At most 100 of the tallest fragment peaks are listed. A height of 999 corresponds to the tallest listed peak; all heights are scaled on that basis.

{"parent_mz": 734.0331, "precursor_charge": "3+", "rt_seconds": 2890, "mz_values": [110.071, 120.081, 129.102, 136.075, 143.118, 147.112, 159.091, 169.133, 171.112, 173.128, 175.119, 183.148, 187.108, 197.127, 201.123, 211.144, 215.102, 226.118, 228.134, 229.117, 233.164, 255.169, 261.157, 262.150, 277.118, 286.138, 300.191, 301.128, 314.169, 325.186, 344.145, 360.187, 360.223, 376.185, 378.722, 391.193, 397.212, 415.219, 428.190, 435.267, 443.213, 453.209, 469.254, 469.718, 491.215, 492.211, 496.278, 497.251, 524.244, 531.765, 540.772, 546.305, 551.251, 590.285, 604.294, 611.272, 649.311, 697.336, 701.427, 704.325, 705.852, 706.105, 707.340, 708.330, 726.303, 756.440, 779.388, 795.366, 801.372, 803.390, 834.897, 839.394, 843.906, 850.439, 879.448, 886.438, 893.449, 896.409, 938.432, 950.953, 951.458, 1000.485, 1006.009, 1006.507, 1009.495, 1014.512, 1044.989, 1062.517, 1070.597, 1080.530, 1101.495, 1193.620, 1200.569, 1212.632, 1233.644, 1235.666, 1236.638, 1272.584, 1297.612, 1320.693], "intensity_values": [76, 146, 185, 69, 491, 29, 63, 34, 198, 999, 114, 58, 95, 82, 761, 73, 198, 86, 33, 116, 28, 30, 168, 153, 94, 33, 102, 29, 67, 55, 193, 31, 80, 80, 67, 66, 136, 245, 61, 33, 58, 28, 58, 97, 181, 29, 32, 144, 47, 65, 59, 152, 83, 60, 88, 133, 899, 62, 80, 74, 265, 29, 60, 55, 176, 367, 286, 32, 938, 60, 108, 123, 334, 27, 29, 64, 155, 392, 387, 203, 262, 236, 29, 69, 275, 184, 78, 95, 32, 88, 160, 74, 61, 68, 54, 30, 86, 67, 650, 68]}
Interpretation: SIVDVEFLPVYHPSPEESR
Estimated probability: 99%
Next best: -
Molecular formula: C100H150N24O32 | Theoretical neutral mass: 2199.0848 Da | Mass error: -3.3 ppm | Bond coverage: 15 of 18 | Protein match: Lysophospholipid acyltransferase LPCAT4 (LPCAT4, Q643R3) | Location: 262-280 | Neutral mass: 2199.077 Da
Fragment annotation: 110.071 (immonium H); 120.081 (immonium F); 136.075 (immonium Y); 169.133 (int. PV-CO); 173.128 (a2); 175.119 (y1); 183.148 (int. LP-CO); 187.108 (int. VD-CO); 197.127 (int. PV); 201.123 (b2); 211.144 (int. LP); 215.102 (int. VD); 229.117 (int. VE); 233.164 (int. FL-CO); 261.157 (int. FL); 262.150 (y2); 277.118 (int. EF); 300.191 (b3); 301.128 (int. YH); 314.169 (int. VDV); 344.145 (int. DVE); 376.185 (int. VEF); 391.193 (y3); 397.212 (b4-H2O); 415.219 (b4); 443.213 (int. VDVE); 469.718 (y8^2); 491.215 (int. DVEF); 496.278 (b5-H2O); 497.251 (int. PVYH); 551.251 (y9^2); 649.311 (y11^2); 697.336 (y12-NH3^2); 704.325 (y6); 705.852 (y12^2); 779.388 (y13^2); 801.372 (y7); 834.897 (y14-H2O^2); 843.906 (y14^2); 893.449 (y15^2); 938.432 (y8); 950.953 (y16^2); 951.458 (y16^2 13C); 1000.485 (y17^2); 1101.495 (y9); 1200.569 (y10); 1297.612 (y11)

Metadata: Sample organism: Homo sapiens. MS/MS fragmentation: HCD.